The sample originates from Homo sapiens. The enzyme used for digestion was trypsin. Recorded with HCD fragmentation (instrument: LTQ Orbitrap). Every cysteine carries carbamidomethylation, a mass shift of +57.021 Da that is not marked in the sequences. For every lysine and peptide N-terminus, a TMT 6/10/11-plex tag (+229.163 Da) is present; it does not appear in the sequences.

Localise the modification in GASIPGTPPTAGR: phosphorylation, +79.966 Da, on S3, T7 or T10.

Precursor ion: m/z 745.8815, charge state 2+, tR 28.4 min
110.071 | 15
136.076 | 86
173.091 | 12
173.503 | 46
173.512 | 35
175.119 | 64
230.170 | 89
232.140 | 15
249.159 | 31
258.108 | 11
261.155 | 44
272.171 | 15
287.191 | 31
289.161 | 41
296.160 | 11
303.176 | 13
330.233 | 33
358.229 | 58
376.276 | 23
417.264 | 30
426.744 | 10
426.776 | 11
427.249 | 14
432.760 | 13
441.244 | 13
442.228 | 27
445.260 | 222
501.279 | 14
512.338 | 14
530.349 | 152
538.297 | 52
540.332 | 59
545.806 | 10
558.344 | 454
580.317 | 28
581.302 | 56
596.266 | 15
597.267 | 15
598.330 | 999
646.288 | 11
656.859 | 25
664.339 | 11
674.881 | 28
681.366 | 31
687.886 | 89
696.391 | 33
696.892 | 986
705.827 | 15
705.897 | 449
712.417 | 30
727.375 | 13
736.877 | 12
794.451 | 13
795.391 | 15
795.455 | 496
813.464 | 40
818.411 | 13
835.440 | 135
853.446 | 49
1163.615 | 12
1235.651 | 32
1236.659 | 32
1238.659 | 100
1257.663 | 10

Localized to T7: GASIPGT(ph)PPTAGR. Putting the modification on T7 matches y5 at 501.279 and y6 at 598.330; putting it on T10 does not. There is a fit between b3 at 445.260, b4 at 558.344 and b6 at 712.417 and T7, and none between b3 at 445.260, b4 at 558.344 and b6 at 712.417 and S3.

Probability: 99%
Interpreted peaks: 175.119 [y1] | 232.140 [y2] | 303.176 [y3] | 501.279 [y5] | 598.330 [y6] | 287.191 [b1] | 358.229 [b2] | 445.260 [b3] | 558.344 [b4] | 712.417 [b6] | 580.317 [y6-H2O] | 581.302 [y6-NH3] | 681.366 [y7-H3PO4] | 835.440 [y9-H3PO4] | 427.249 [b3-H2O] | 540.332 [b4-H2O] | 795.455 [b7-H3PO4] | 330.233 [a2] | 417.264 [a3] | 530.349 [a4] | 696.892 [precursor-H3PO4++] | 736.877 [precursor-H2O++] | 173.091 [TA internal] | 296.160 [PPT internal] | 230.170 [tag ion]